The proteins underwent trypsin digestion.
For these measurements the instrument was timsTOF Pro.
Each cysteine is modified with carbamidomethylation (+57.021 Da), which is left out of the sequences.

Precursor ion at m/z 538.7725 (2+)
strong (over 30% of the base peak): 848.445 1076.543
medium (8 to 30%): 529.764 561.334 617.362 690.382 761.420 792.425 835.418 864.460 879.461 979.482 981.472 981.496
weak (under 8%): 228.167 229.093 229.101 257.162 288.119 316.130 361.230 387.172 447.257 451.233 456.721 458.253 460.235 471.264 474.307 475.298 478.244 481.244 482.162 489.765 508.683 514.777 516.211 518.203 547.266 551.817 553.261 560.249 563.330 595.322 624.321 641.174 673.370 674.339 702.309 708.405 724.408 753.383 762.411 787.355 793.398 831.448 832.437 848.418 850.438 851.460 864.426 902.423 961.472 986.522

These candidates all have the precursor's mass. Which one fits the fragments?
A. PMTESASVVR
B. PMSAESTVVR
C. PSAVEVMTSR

B, that is, PMSAESTVVR. For the b and y ions, the match counts are 4 for A, 11 for B and 2 for C.

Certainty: almost certain
What each peak is: b2 = 229.101; y2-NH3 = 257.162; int SAE = 288.119; b3 = 316.130; b4 = 387.172; y4 = 474.307; y9-H2O++ = 481.244; b5 = 516.211; p-H2O++ = 529.764; y5 = 561.334; y6 = 690.382; y7 = 761.420; y8 = 848.445; b9 = 902.423; y9-H2O = 961.472; y9 = 979.482; p = 1076.543